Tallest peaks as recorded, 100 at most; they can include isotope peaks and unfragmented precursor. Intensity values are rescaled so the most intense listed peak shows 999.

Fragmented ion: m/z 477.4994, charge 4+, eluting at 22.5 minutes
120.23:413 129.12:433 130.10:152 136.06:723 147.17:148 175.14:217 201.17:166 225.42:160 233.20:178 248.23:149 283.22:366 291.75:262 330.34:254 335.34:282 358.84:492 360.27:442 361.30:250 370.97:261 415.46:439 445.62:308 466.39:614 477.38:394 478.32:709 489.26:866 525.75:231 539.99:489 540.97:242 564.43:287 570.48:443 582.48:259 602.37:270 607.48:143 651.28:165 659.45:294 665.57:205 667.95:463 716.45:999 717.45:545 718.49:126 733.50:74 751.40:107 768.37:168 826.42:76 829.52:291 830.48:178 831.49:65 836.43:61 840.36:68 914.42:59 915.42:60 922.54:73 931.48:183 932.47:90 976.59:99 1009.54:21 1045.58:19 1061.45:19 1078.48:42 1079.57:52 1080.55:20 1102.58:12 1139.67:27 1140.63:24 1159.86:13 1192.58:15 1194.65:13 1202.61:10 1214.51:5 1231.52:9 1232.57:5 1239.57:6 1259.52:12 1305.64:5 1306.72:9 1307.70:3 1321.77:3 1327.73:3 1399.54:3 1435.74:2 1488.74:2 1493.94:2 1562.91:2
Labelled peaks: 147.17 (y1), 360.27 (y3), 489.26 (y4), 602.37 (y5), 659.45 (y6), 716.45 (y7), 358.84 (y7²⁺), 829.52 (y8), 415.46 (y8²⁺), 976.59 (y9), 1139.67 (y10), 570.48 (y10²⁺), 291.75 (b5²⁺), 335.34 (b6²⁺), 768.37 (b7), 931.48 (b8), 466.39 (b8²⁺), 1078.48 (b9), 539.99 (b9²⁺), 1305.64 (b12), 129.12 (y1-H2O), 651.28 (b6-H2O), 751.40 (b7-NH3), 914.42 (b8-NH3), 330.34 (y6²⁺ or b3), 120.23 (Imm-F), 136.06 (Imm-Y), 717.45 (y7+i), 830.48 (y8+i), 932.47 (b8+i), 1140.63 (y10+i)
Interpretation: NKSHDSVYFLGGLEGRK
Estimated confidence: 99%
Modifications: none
Elemental formula: C84H131N25O26
Calculated monoisotopic mass: 1905.9697 Da
Bonds covered: 11 of 16
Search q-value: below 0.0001
Protein's organism: Mus musculus

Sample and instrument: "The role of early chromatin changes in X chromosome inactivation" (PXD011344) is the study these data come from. Organism(s): Mus musculus. Experimental condition: strain: TX1072 female embryonic stem cell line or derived clone; material: embryonic stem cell nuclear extract; extract: anti-FLAG immunoprecipitation, on-bead digest. For digestion, trypsin was used. Fragmentation: HCD; instrument: Orbitrap Fusion. Low-resolution MS/MS; allow 0.5 m/z on fragment masses.